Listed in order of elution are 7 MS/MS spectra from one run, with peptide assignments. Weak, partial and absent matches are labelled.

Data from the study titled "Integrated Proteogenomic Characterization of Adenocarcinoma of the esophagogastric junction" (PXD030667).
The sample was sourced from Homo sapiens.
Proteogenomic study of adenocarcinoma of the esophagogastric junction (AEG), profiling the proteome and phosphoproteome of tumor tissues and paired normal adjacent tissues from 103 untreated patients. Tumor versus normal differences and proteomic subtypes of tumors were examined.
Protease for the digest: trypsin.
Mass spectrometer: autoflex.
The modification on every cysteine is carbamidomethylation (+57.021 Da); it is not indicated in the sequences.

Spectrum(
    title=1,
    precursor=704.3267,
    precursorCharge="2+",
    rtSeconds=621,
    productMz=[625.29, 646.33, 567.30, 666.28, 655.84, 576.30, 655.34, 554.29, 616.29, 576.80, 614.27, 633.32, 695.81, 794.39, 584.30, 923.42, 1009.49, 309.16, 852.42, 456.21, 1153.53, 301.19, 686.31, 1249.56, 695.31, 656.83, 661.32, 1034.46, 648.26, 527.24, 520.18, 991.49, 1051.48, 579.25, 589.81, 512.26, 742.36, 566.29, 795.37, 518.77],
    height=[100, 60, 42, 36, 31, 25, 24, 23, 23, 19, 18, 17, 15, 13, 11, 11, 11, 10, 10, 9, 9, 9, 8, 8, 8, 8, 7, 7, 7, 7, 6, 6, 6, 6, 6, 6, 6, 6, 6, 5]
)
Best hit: SAPTQEKPTS[+79.9663]PGK
Confidence: good
Other candidates: SAPTQEKPT[+79.9663]SPGK - speculative
Modifications: phosphorylation on S10; Mass error: -3.9 ppm; Organism: Homo sapiens
Interpreted peaks under the best match: 301.19 y3 | 456.21 int(PTQE) | 520.18 int(PTS[+79.9663]PG) | 576.30 y11-H3PO4++ | 584.30 int(PTQEK) | 614.27 b6 | 616.29 y11-H2O++ | 625.29 y11++ | 648.26 y6-H2O | 655.34 p-H3PO4++ | 655.84 p-H3PO4++ 13C | 666.28 y6 | 695.31 p-H2O++ | 695.81 p-NH3++ | 742.36 b7 | 794.39 y7 | 923.42 y8 | 1009.49 b10-H3PO4 | 1034.46 y9-NH3 | 1051.48 y9 | 1249.56 y11

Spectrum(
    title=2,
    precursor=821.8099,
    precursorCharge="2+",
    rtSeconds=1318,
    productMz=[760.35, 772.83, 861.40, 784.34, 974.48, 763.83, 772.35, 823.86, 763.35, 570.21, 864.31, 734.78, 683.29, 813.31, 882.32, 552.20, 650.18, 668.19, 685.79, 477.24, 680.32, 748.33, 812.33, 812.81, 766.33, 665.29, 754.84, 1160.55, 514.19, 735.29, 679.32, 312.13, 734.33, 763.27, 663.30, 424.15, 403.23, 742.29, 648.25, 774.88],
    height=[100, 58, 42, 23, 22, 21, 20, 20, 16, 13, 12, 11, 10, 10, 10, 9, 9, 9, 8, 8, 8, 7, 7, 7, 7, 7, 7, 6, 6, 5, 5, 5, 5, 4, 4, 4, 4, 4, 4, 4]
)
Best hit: SSHSDLDS[+79.9663]DSELDR
Confidence: fair
Interpreted peaks: 312.13 b3 | 403.23 y3 | 514.19 b5 | 685.79 y12-H3PO4++ | 734.33 y6 | 734.78 y12++ | 742.29 b7 | 772.83 p-H3PO4++ | 812.81 p-H2O++ | 813.31 p-NH3++

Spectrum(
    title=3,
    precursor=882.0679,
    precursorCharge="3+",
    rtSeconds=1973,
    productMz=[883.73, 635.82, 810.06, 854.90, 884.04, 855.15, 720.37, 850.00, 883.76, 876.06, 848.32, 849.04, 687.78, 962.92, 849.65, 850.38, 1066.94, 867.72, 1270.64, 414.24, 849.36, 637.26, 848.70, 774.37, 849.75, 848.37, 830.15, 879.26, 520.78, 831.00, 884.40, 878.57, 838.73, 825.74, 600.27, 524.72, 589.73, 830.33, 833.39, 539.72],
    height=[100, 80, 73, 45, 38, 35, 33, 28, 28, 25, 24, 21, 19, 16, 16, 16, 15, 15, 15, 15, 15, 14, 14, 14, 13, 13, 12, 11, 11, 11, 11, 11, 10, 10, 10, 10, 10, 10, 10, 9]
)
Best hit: NSQKHS[+79.9663]PTSEPTPPGDALPPVSSPH
Confidence: speculative
Other candidates: NSQKHSPTS[+79.9663]EPTPPGDALPPVSSPH - speculative
Interpreted peaks under the best match: 635.82 y13++ | 637.26 b11++ | 687.78 b12++ | 720.37 y7 | 876.06 p-H2O+++ | 962.92 b18++ | 1270.64 y13

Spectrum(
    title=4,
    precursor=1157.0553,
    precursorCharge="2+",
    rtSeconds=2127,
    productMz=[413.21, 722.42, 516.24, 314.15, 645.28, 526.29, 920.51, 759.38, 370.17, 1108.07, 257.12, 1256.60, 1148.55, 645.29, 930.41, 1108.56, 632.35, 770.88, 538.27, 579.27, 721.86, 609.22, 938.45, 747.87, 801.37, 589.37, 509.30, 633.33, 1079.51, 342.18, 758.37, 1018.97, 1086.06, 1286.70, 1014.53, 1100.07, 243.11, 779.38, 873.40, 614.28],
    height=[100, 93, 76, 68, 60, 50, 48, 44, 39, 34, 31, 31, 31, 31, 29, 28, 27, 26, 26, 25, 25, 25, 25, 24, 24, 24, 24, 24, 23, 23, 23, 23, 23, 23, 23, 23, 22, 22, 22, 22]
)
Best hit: STAQQELDGKPAS[+79.9663]PTPVIVASH
Confidence: firm
Modifications: phosphorylation on S13; Mass error: -3.8 ppm; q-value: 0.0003; Organism: Homo sapiens
Interpreted peaks: 243.11 y2 | 257.12 int(QQ) | 314.15 y3 | 370.17 b4-H2O | 413.21 y4 | 516.24 b5 | 526.29 y5 | 645.28 b6 | 722.42 y7 | 758.37 b7 | 873.40 b8 | 920.51 y9 | 930.41 b9 | 1018.97 y19-NH3++ | 1079.51 b21++ | 1108.07 p-H3PO4++ | 1148.55 p-NH3++

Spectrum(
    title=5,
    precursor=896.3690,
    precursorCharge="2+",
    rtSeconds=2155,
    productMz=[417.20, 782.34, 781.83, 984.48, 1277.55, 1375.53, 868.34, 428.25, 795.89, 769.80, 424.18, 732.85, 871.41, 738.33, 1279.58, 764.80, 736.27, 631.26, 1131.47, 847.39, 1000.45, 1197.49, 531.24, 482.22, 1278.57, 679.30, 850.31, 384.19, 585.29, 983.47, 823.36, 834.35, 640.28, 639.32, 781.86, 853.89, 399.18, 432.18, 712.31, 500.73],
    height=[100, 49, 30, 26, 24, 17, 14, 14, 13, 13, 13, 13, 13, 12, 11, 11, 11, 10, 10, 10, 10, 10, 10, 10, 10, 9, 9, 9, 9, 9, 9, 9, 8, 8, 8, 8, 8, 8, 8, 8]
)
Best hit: ISQVS[+79.9663]SGETEYNPTEA
Confidence: tentative
Other candidates: ISQVSS[+79.9663]GETEYNPTEA - speculative; IS[+79.9663]QVSSGETEYNPTEA - speculative
Organism: Homo sapiens
Interpreted peaks under the best match: 399.18 y4-H2O | 417.20 y4 | 428.25 b4 | 531.24 y5 | 823.36 y7 | 847.39 p-H3PO4++ | 868.34 b8 | 871.41 b9-H3PO4 | 1000.45 b10-H3PO4 | 1197.49 y11 | 1277.55 b12-H3PO4 | 1375.53 b12

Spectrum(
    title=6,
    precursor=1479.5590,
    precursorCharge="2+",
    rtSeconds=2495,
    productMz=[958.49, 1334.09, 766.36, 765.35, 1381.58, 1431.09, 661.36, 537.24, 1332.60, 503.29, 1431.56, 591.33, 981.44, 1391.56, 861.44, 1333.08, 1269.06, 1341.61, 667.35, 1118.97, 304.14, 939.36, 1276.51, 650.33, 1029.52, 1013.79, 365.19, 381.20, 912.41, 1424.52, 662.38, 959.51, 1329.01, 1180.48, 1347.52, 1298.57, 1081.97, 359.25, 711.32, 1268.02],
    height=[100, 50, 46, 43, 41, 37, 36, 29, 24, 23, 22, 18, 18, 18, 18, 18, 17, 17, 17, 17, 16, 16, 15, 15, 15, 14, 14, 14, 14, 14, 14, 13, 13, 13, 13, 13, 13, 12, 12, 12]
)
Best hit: VIGQDHDFS[+79.9663]ES[+79.9663]S[+79.9663]EEEAPAEASSGALR
Confidence: good
Modifications: phosphorylation on S9, phosphorylation on S11 and phosphorylation on S12; Mass error: -0.3 ppm; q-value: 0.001; Organism: Homo sapiens
Interpreted peaks: 359.25 y3 | 503.29 y5 | 650.33 b6 | 661.36 y7 | 765.35 b7 | 861.44 y9 | 912.41 b8 | 958.49 y10 | 981.44 b9-H3PO4 | 1029.52 y11

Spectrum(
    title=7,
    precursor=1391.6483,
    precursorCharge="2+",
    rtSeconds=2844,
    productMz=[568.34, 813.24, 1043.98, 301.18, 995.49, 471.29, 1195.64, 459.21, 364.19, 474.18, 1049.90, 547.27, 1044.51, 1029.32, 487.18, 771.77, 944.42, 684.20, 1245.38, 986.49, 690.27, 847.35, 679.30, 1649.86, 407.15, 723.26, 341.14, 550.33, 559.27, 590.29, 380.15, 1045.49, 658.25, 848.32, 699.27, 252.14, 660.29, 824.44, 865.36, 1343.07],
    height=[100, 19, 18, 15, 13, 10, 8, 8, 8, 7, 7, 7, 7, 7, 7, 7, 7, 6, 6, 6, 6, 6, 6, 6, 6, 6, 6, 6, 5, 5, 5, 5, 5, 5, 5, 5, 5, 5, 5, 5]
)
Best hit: SYLSSSAPSSS[+79.9663]PAGLDGSQQGAVPGLGPK
Confidence: tentative
Other candidates: SYLSSSAPSS[+79.9663]SPAGLDGSQQGAVPGLGPK - speculative; SYLSSSAPS[+79.9663]SSPAGLDGSQQGAVPGLGPK - speculative
Interpreted peaks under the best match: 301.18 y3 | 364.19 b3 | 471.29 y5 | 568.34 y6 | 1043.98 y22++ | 1195.64 y13